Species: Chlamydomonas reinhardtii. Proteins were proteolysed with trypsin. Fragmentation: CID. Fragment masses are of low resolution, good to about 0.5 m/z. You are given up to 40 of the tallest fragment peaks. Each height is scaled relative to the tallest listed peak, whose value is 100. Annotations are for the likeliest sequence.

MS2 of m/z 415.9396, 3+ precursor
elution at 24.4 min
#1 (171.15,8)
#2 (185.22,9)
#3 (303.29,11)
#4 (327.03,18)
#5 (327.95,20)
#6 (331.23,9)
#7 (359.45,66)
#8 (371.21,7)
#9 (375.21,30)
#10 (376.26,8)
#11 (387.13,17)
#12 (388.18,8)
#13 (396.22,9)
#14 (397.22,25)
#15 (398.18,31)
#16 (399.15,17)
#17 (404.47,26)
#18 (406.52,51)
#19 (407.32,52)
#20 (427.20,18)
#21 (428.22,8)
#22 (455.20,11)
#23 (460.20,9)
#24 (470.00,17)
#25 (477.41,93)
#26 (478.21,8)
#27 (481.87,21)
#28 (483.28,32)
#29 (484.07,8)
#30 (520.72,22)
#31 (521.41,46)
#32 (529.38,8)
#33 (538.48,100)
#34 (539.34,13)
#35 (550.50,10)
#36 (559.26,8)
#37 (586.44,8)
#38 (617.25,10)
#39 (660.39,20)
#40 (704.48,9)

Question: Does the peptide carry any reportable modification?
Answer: The answer is no.

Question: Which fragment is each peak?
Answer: 171.15 [b2] | 359.45 [y10 3+] | 396.22 [y4-H2O] | 397.22 [y4-NH3 or y11 3+] | 407.32 [b4] | 470.00 [y9 2+] | 529.38 [y10-H2O 2+] | 538.48 [y10 2+] | 550.50 [b11 2+] | 704.48 [b7]

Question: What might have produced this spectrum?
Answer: GLHVLLAKPAVK (99%)

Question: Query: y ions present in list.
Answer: y9 and y10.

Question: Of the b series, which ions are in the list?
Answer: b2, b4, b7 and b11.

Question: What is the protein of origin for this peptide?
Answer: Gfo/Idh/MocA-like oxidoreductase N-terminal domain-containing protein (CHLRE_07g342750v5, A0A2K3DKJ3), residues 130 to 141.

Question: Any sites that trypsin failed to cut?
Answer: None present.